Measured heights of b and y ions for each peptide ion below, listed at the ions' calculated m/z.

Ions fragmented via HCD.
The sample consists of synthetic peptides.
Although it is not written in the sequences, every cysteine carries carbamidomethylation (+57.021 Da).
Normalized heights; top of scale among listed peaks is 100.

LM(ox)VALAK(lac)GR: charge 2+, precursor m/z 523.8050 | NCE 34
175.119 (16) <y1>
232.140 (5) <y2>
261.127 (40) <b2>
308.692 (1) <y5++>
360.195 (13) <b3>
431.232 (5) <b4>
432.257 (7) <y3>
467.263 (1) <y8++>
503.294 (24) <y4>
544.316 (1) <b5>
615.353 (1) <b6>
616.378 (34) <y5>
687.415 (67) <y6>
786.483 (100) <y7>
933.519 (3) <y8>

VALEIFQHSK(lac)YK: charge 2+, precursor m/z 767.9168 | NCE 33
147.113 (18) <y1>
171.113 (51) <b2>
284.197 (31) <b3>
310.176 (23) <y2>
413.239 (45) <b4>
431.725 (2) <y6++>
505.259 (10) <y7++>
510.292 (16) <y3>
526.324 (8) <b5>
561.801 (15) <y8++>
597.324 (38) <y4>
626.322 (14) <y9++>
673.392 (2) <b6>
682.864 (30) <y10++>
718.383 (20) <y11++>
734.383 (55) <y5>
801.451 (2) <b7>
862.442 (27) <y6>
938.509 (2) <b8>
1009.510 (100) <y7>
1025.542 (4) <b9>
1122.594 (53) <y8>
1225.658 (6) <b10>
1251.637 (43) <y9>
1364.721 (17) <y10>
1388.721 (4) <b11>
1435.758 (4) <y11>

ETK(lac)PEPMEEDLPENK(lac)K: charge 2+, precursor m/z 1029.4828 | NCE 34
147.113 (18) <y1>
347.229 (25) <y2>
431.214 (22) <b3>
461.272 (19) <y3>
687.367 (100) <y5>
800.451 (33) <y6>
915.478 (11) <y7>
1173.563 (14) <y9>
1401.657 (19) <y11>
1627.752 (11) <y13>

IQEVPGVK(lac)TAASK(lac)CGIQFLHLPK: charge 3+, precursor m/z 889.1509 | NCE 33
147.113 (49) <y1>
242.150 (9) <b2>
244.166 (100) <y2>
357.250 (8) <y3>
371.193 (17) <b3>
470.261 (12) <b4>
494.309 (64) <y4>
750.406 (9) <y12++>
1024.567 (8) <b9>
1030.030 (20) <b18++>
1166.642 (73) <b11>
1253.674 (16) <b12>
1453.790 (44) <b13>

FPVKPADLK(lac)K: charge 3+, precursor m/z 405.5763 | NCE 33
147.113 (41) <y1>
245.128 (10) <b2>
347.229 (38) <y2>
372.219 (12) <y6++>
436.266 (12) <y7++>
460.313 (21) <y3>
485.800 (5) <y8++>
534.327 (8) <y9++>
575.340 (14) <y4>
646.377 (11) <y5>
743.430 (100) <y6>
871.525 (19) <y7>

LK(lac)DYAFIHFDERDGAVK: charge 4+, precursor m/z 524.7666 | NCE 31
147.113 (100) <y1>
246.181 (5) <y2>
296.652 (2) <b4++>
314.207 (19) <b2>
323.188 (4) <y6++>
387.709 (60) <y7++>
429.234 (10) <b3>
445.222 (5) <y8++>
518.757 (22) <y9++>
530.777 (8) <b8++>
536.600 (2) <b12+++>
587.286 (42) <y10++>
592.298 (9) <b4>
594.953 (25) <y15+++>
643.828 (10) <y11++>
661.658 (15) <y16+++>
661.824 (7) <b10++>
663.335 (10) <b5>
717.362 (16) <y12++>
752.881 (40) <y13++>
774.410 (9) <y7>
810.403 (11) <b6>
834.412 (1) <y14++>
889.437 (4) <y8>
891.926 (17) <y15++>
1036.506 (13) <y9>
1173.565 (1) <y10>
1451.684 (1) <b11>

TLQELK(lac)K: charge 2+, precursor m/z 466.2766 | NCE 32
147.113 (55) <y1>
215.139 (7) <b2>
295.181 (23) <y4++>
343.198 (38) <b3>
347.229 (43) <y2>
460.313 (29) <y3>
472.240 (7) <b4>
585.324 (5) <b5>
589.356 (100) <y4>
717.414 (1) <y5>
785.440 (3) <b6>

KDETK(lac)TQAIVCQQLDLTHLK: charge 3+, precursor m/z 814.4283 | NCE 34
147.113 (19) <y1>
244.129 (7) <b2>
260.197 (14) <y2>
337.671 (3) <b5++>
397.256 (31) <y3>
452.225 (21) <b7++>
474.219 (6) <b4>
487.743 (42) <b8++>
498.303 (26) <y4>
544.285 (4) <b9++>
611.388 (33) <y5>
674.336 (24) <b5>
726.414 (38) <y6>
775.383 (14) <b6>
839.499 (47) <y7>
903.442 (28) <b7>
967.557 (23) <y8>
974.479 (100) <b8>
1087.563 (57) <b9>
1095.616 (17) <y9>
1186.631 (29) <b10>

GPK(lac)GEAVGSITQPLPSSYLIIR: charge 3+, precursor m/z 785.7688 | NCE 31
175.119 (28) <y1>
288.203 (10) <y2>
355.198 (10) <b3>
384.698 (5) <b8++>
401.287 (6) <y3>
412.219 (2) <b4>
428.214 (4) <b9++>
474.779 (21) <y8++>
484.756 (7) <b10++>
514.371 (5) <y4>
535.280 (4) <b11++>
541.262 (4) <b5>
612.299 (6) <b6>
647.836 (1) <b13++>
677.434 (1) <y5>
711.367 (20) <b7>
764.466 (2) <y6>
768.389 (43) <b8>
851.499 (4) <y7>
855.421 (21) <b9>
948.551 (100) <y8>
1061.635 (2) <y9>
1069.552 (9) <b11>
1158.688 (95) <y10>
1197.611 (11) <b12>
1286.747 (1) <y11>
1387.794 (1) <y12>

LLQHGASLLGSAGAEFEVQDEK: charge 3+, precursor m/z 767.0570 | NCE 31
147.113 (96) <y1>
227.175 (22) <b2>
276.155 (72) <y2>
354.195 (55) <b7++>
374.180 (9) <y6++>
391.182 (41) <y3>
410.737 (28) <b8++>
467.279 (11) <b9++>
492.293 (17) <b4>
495.790 (6) <b10++>
512.235 (11) <y8++>
519.241 (53) <y4>
603.336 (30) <b13++>
618.309 (34) <y5>
707.383 (30) <b7>
747.352 (59) <y6>
776.910 (5) <b16++>
820.468 (95) <b8>
840.410 (11) <y16++>
841.431 (29) <b17++>
894.420 (100) <y7>
933.552 (34) <b9>
990.573 (32) <b10>
1023.463 (53) <y8>
1077.605 (13) <b11>
1094.500 (46) <y9>
1148.642 (11) <b12>
1151.521 (49) <y10>
1222.559 (19) <y11>
1276.701 (4) <b14>
1405.743 (4) <b15>
1679.812 (4) <y16>

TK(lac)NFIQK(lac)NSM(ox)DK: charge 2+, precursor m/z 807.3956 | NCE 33
147.113 (24) <y1>
302.171 (100) <b2>
409.175 (15) <y3>
416.214 (81) <b3>
496.207 (20) <y4>
563.282 (34) <b4>
610.250 (30) <y5>
804.425 (10) <b6>
810.366 (35) <y6>
938.425 (47) <y7>
1051.509 (52) <y8>
1198.577 (30) <y9>
1312.620 (58) <y10>

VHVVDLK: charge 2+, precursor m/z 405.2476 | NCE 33
147.113 (51) <y1>
237.135 (100) <b2>
260.197 (68) <y2>
336.203 (31) <b3>
355.713 (17) <y6++>
375.224 (12) <y3>
435.271 (2) <b4>
474.292 (10) <y4>
550.298 (11) <b5>
573.361 (20) <y5>
710.420 (4) <y6>